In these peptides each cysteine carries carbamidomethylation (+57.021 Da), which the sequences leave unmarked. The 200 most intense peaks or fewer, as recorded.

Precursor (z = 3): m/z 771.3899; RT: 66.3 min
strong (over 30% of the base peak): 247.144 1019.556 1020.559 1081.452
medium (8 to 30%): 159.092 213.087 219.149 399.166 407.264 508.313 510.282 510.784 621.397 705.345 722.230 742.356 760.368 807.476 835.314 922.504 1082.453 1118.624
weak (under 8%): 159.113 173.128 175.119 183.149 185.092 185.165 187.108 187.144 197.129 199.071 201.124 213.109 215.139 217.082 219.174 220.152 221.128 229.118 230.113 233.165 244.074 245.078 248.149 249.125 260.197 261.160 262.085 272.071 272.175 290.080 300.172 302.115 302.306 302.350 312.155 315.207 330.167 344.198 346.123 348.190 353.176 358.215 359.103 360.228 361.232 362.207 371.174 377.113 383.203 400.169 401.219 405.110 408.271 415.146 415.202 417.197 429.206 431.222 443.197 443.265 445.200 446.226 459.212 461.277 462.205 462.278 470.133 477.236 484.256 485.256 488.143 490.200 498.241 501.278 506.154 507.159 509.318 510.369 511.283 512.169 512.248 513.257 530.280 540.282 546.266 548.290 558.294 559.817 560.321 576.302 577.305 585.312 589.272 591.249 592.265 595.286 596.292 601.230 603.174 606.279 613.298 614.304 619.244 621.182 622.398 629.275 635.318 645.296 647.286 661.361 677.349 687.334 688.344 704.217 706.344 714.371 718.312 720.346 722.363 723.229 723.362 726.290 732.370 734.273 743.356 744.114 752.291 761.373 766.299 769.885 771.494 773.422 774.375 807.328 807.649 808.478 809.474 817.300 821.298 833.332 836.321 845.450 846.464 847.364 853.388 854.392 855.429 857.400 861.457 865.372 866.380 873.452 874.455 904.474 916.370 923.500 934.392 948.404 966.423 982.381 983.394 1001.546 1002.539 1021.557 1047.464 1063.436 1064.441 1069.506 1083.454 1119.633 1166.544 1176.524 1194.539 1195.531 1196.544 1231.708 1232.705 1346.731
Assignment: VFITDECTDIVPDWLTFLK
Certainty: 99%
Could also be: none in contention
Molecular formula: C108H162N22O32S
Calculated monoisotopic mass: 2311.1446 Da
Explained intensity: 75%
Backbone bonds with an ion: 16 of 18
Precursor neutral mass: 2311.148 Da
Residues the ladder does not order: V1-F2, L18-K19
Matched peaks: y2 (260.197), y3 (407.264), y4 (508.313), y5 (621.397), y6 (807.476), y7 (922.504), y8 (1019.556), y8^2+ (510.282), y9 (1118.624), y9^2+ (559.817), y10 (1231.708), y11 (1346.731), b2 (247.144), b3 (360.228), b4 (461.277), b5 (576.302), b6 (705.345), b7 (865.372), b8 (966.423), b9 (1081.452), b10 (1194.539), y8-H2O (1001.546), y8-H2O^2+ (501.278), b4-H2O (443.265), b5-H2O (558.294), b6-H2O (687.334), b7-H2O (847.364), b8-H2O (948.404), b9-H2O (1063.436), b10-H2O (1176.524), a2 (219.149), a6 (677.349), a10 (1166.544), internal PD-CO (185.092), internal IT-CO (187.144), internal VP (197.129), internal TD-H2O (199.071), internal DI-CO (201.124), internal PD (213.087), internal IT (215.139), internal TD (217.082), internal TF-CO (221.128), internal DI (229.118), internal FI-CO (233.165), internal CT-H2O (244.074), internal DE (245.078), internal TF (249.125), internal FI (261.160), internal CT (262.085), internal EC-H2O (272.071), internal WL-CO (272.175), internal EC (290.080), internal WL (300.172), internal DW (302.115), internal VPD (312.155), internal ITD (330.167), internal FIT-H2O (344.198), internal TDE (346.123), internal CTD-H2O (359.103), internal FIT (362.207), internal CTD (377.113), internal PDW (399.166), internal WLT (401.219), internal DEC (405.110), internal ITDE (459.212), internal FITD (477.236), internal CTDI (490.200), internal TDEC (506.154), internal PDWL (512.248), internal WLTF (548.290), internal PDWLT (613.298), internal PDWLTF (760.368), imm(W) (159.092), a2 M+1 (220.152), b2 M+1 (248.149), b3 M+1 (361.232), internal PDW M+1 (400.169), y3 M+1 (408.271), b4 M+1 (462.278), internal TDEC M+1 (507.159), y4 M+1 (509.318), y8^2+ M+1 (510.784), y8^2+ M+2 (511.283), y9^2+ M+1 (560.321), b5 M+1 (577.305), internal PDWLT M+1 (614.304), y5 M+1 (622.398), b6 M+1 (706.344), internal PDWLTF M+1 (761.373), y6 M+1 (808.478), b7 M+1 (866.380), y7 M+1 (923.500), y8 M+1 (1020.559), y8 M+2 (1021.557), b9-H2O M+1 (1064.441), b9 M+1 (1082.453), b9 M+2 (1083.454), y9 M+1 (1119.633), y10 M+1 (1232.705)

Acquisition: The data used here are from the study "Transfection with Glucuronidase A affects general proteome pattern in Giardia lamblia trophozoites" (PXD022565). The sample derives from Giardia duodenalis assemblage B. Trophozoite pellets lysed in 8 M urea, reduced, alkylated, acetone precipitated, trypsin digested; 500 ng injected in triplicate on EASY-nLC 1000 C18 60 min gradient, Q Exactive HF, top-15 data-dependent acquisition. Experimental condition: strain: WBC6; material: trophozoites; genotype: wild type (untransfected); medium: modified TYI-S-33. Proteins were subjected to digestion with trypsin. Mass spectrometer: Q Exactive HF. Fragmentation method: HCD.